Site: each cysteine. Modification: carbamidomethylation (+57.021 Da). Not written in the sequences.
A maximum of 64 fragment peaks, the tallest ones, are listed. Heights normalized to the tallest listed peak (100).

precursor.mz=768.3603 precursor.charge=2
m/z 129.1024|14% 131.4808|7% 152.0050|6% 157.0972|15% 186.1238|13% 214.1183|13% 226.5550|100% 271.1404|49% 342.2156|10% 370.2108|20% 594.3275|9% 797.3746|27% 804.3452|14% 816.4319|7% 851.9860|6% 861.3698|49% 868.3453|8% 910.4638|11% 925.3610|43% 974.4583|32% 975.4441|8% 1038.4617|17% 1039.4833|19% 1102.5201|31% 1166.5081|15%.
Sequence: GVNVQLGPMM(+15.99)NM(+15.99)GR [30%]; else GVNVQLGPM(+15.99)MNM(+15.99)GR [30%]; else GVNVQLGPM(+15.99)M(+15.99)NMGR [25%]
Neutral mass: 1534.706 Da
Matched peaks (first sequence):
* 129.1024 = a2
* 157.0972 = b2
* 271.1404 = b3
* 342.2156 = a4
* 370.2108 = b4
* 594.3275 = b6-NH3
* 804.3452 = y7-CH4SO
* 861.3698 = y8-CH4SO
* 868.3453 = y7
* 925.3610 = y8
* 974.4583 = y9-CH4SO
* 1038.4617 = y9
* 1102.5201 = y10-CH4SO
* 1166.5081 = y10

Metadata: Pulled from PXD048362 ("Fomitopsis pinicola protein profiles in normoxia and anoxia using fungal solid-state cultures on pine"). The origin of the sample is Fomitopsis pinicola. The proteins had been digested by trypsin. Recorded on Orbitrap Exploris 480.